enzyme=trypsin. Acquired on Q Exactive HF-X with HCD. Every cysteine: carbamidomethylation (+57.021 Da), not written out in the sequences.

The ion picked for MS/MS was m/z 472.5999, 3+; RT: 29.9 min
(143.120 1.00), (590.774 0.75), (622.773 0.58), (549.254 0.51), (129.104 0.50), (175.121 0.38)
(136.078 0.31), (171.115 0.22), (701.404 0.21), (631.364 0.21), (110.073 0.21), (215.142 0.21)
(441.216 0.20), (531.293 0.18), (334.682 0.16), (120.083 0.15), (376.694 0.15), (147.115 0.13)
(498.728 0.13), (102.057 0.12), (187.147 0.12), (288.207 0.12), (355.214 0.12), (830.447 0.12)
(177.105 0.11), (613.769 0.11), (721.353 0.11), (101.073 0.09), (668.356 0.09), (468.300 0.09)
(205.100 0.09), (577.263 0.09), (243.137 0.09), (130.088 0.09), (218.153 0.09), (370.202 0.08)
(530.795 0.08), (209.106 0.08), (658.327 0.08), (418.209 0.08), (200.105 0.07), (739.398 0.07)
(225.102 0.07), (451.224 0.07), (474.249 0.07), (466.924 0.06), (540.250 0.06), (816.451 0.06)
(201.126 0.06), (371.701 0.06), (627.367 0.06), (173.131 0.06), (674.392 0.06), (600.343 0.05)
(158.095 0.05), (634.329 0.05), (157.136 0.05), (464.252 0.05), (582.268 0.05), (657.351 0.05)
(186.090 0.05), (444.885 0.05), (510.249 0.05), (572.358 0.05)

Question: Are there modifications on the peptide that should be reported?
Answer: None.

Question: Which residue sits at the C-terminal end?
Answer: Residue: lysine (K).

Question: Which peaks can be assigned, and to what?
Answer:
147.12 y1 +K
218.15 y2 +A
355.21 y3 +H
468.30 y4 +L
631.36 y5 +Y
816.45 y7 +GQ
600.34 b6
531.29 b10^2+
129.10 y1-H2O
130.09 y1-NH3
201.13 y2-NH3
371.70 y6-NH3^2+
466.92 parent-NH3^3+
101.07 imm Q
102.06 imm E
110.07 imm H
136.08 imm Y

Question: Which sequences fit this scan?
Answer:
#1 KTLAGEGQYLHAK (99%)

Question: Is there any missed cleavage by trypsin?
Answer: 1 skipped, after K1.

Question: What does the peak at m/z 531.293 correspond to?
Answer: m/z 531.293 corresponds to b10^2+, i.e. the first 10 residues (KTLAGEGQYL), charge 2+.

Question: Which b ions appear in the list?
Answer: b6 and b10.